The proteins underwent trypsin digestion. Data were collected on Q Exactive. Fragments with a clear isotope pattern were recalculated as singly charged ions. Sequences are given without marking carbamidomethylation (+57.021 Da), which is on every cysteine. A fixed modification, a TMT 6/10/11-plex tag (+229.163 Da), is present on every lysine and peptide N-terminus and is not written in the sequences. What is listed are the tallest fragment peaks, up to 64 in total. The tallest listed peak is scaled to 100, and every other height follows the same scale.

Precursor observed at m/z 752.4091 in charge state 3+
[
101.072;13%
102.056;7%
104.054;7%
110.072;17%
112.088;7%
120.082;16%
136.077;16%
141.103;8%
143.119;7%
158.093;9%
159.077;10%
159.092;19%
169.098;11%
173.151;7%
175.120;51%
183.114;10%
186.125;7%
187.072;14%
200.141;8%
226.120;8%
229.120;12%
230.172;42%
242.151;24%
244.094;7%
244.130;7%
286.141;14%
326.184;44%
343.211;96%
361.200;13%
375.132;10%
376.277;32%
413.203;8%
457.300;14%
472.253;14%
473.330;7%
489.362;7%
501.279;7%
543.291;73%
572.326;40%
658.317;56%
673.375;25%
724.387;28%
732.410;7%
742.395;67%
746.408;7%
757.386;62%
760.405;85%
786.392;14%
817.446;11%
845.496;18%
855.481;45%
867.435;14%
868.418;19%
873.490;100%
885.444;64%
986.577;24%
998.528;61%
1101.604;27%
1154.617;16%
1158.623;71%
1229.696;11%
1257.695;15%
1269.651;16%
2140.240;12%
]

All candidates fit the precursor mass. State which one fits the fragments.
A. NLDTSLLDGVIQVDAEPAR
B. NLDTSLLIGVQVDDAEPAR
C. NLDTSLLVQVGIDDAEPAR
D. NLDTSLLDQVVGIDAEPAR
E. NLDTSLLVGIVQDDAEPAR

The peptide is NLDTSLLDGVIQVDAEPAR (A).

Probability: 0.99
What each peak is: 175.120 y1; 343.211 y3; 472.253 y4; 543.291 y5; 658.317 y6; 757.386 y7; 885.444 y8; 998.528 y9; 1154.617 y11; 1269.651 y12; 457.300 b2; 572.326 b3; 673.375 b4; 760.405 b5; 873.490 b6; 986.577 b7; 1101.604 b8; 1158.623 b9; 1257.695 b10; 158.093 y1-NH3; 326.184 y3-NH3; 867.435 y8-H2O; 868.418 y8-NH3; 742.395 b5-H2O; 855.481 b6-H2O; 732.410 a5; 845.496 a6; 1229.696 a10; 746.408 p-H2O 3+; 141.103 internal PA-CO; 159.077 internal DA-CO; 169.098 internal PA; 187.072 internal DA; 229.120 internal LD; 242.151 internal IQ; 286.141 internal LDG; 101.072 Q immonium; 102.056 E immonium; 112.088 R-NH3 immonium; 230.172 intact tag